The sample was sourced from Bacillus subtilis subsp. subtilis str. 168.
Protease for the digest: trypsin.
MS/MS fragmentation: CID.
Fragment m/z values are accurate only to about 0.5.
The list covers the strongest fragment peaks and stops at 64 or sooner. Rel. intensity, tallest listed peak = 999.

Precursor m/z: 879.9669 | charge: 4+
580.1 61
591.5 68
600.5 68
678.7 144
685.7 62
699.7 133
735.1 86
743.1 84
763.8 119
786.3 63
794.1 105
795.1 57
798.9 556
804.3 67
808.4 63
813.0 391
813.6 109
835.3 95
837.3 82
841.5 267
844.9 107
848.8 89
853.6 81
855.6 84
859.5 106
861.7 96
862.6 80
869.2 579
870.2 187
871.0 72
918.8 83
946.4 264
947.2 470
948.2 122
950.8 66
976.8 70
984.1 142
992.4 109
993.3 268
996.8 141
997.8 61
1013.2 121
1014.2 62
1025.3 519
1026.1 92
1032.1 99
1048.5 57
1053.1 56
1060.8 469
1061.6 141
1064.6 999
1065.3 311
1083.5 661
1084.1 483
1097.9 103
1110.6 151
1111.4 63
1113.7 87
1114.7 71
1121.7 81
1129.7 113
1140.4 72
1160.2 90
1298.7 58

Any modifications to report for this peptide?
Reportable modification: yes; carbamidomethylation on C9 and carbamidomethylation on C28.

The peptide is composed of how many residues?
34 residues long.

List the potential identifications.
VGIGPGSIC[Carbamidomethyl]TTRVVAGVGVPQITAIYDC[Carbamidomethyl]ATEARK - 99%

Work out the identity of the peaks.
835.3 y7, 1113.7 y9 +YD, 869.2 y15^2, 947.2 y17^2 +GV, 996.8 y18^2 +V, 1025.3 y19^2 +G, 1060.8 y20^2 +A, 984.1 y27^3, 1013.2 y28^3 +S, 1032.1 y29^3 +G, 1064.6 y30^3 +P, 1083.5 y31^3 +G, 600.5 b12^2, 1298.7 b13 +V, 735.1 b15^2 +VA, 813.0 b17^2 +GV, 699.7 b14^2 or y12^2, 841.5 b9 or b18^2, 1114.7 y9+i